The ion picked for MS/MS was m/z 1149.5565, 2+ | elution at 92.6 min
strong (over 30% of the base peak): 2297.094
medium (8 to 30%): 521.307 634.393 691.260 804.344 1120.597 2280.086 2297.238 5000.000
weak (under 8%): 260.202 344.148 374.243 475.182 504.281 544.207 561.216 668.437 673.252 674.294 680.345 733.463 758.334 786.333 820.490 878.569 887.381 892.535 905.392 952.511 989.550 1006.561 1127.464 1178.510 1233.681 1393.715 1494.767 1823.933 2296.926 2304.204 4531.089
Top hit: VEDMSELTC(+57.02)LNDASVLFNLK [99%]
Chemical formula: C98H160N24O35S2; Calculated mass: 2297.0919 Da; Mass error: +2.8 ppm; Share of listed intensity explained: 35%; Observed mass: 2297.098 Da; Stretches of unproven order: V1-D3, S5-E6, D12-A13, N18-K20
Labelled peaks: 634.393: y5, 1120.597: y10, 804.344: b7, 521.307: y4, 691.260: b6, 1393.715: y12, 887.381: b8-H2O, 820.490: y7, 905.392: b8, 374.243: y3, 1494.767: y13, 344.148: b3, 1006.561: y9, 673.252: b6-H2O, 733.463: y6, 1233.681: y11, 1823.933: y16, 475.182: b4, 1178.510: b10, 504.281: y4-NH3, 544.207: b5-H2O, 786.333: b7-H2O

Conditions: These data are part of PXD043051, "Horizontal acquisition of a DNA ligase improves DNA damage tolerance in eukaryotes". The sample material stems from Adineta vaga. Sample details: material: whole animal soluble protein extract. Peptides were generated by digestion with trypsin. Acquisition was done on timsTOF Pro.